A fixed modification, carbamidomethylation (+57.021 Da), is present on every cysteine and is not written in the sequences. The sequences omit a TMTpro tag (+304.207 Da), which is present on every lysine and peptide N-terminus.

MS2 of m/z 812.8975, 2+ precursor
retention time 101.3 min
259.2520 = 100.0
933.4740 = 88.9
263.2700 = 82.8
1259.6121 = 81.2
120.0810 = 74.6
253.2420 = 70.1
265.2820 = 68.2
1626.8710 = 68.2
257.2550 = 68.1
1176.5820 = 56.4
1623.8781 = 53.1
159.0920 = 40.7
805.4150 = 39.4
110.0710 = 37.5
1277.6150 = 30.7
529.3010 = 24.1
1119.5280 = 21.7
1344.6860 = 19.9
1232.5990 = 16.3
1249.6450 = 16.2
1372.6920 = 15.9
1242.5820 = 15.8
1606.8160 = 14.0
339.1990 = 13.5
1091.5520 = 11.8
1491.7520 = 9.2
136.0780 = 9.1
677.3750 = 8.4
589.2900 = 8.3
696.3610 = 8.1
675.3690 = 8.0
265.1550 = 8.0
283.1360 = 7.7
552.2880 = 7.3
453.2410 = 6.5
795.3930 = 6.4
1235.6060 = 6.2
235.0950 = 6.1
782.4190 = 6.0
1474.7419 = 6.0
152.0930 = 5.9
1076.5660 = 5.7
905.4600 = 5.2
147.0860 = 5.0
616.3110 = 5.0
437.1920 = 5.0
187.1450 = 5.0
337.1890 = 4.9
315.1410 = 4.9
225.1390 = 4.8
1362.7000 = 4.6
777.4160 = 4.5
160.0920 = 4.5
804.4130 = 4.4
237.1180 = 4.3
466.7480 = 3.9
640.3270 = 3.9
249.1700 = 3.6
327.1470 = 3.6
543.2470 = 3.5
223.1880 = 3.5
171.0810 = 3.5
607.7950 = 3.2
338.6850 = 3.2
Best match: SHFEQWGTLTD
Match confidence: very high
Modified residues: only the fixed ones; Calculated monoisotopic mass: 1623.7854 Da; Precursor mass error: -3.0 ppm; Bond coverage: 7 of 10; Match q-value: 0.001; Cleavage: one end was not made by the enzyme; Residues whose order the peaks leave open: S1-H2, F3-E4, W6-G7
Peaks accounted for:
259.2520 = 100.0 [?]
933.4740 = 88.9 [b5]
263.2700 = 82.8 [?]
1259.6121 = 81.2 [b8-H2O]
120.0810 = 74.6 [Imm-F]
253.2420 = 70.1 [?]
265.2820 = 68.2 [?]
1626.8710 = 68.2 [?]
257.2550 = 68.1 [?]
1176.5820 = 56.4 [b7]
1623.8781 = 53.1 [?]
159.0920 = 40.7 [Imm-W]
805.4150 = 39.4 [b4]
110.0710 = 37.5 [Imm-H]
1277.6150 = 30.7 [b8]
529.3010 = 24.1 [b2]
1119.5280 = 21.7 [?]
1344.6860 = 19.9 [?]
1232.5990 = 16.3 [?]
1249.6450 = 16.2 [?]
1372.6920 = 15.9 [b9-H2O]
1242.5820 = 15.8 [?]
1606.8160 = 14.0 [?]
339.1990 = 13.5 [?]
1091.5520 = 11.8 [?]
1491.7520 = 9.2 [b10]
136.0780 = 9.1 [?]
677.3750 = 8.4 [?]
589.2900 = 8.3 [?]
696.3610 = 8.1 [?]
675.3690 = 8.0 [?]
265.1550 = 8.0 [?]
283.1360 = 7.7 [?]
552.2880 = 7.3 [?]
453.2410 = 6.5 [?]
795.3930 = 6.4 [?]
1235.6060 = 6.2 [?]
235.0950 = 6.1 [y2]
782.4190 = 6.0 [?]
1474.7419 = 6.0 [b10-NH3]
152.0930 = 5.9 [?]
1076.5660 = 5.7 [?]
905.4600 = 5.2 [?]
147.0860 = 5.0 [?]
616.3110 = 5.0 [?]
437.1920 = 5.0 [?]
187.1450 = 5.0 [?]
337.1890 = 4.9 [?]
315.1410 = 4.9 [?]
225.1390 = 4.8 [?]
1362.7000 = 4.6 [?]
777.4160 = 4.5 [a4]
160.0920 = 4.5 [?]
804.4130 = 4.4 [?]
237.1180 = 4.3 [?]
466.7480 = 3.9 [?]
640.3270 = 3.9 [?]
249.1700 = 3.6 [?]
327.1470 = 3.6 [?]
543.2470 = 3.5 [?]
223.1880 = 3.5 [?]
171.0810 = 3.5 [?]
607.7950 = 3.2 [?]
338.6850 = 3.2 [?]

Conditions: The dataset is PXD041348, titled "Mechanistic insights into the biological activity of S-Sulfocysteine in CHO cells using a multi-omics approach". The sample was obtained from Cricetulus griseus. Protein digestion was performed with trypsin. Note that the instrument was timsTOF Pro.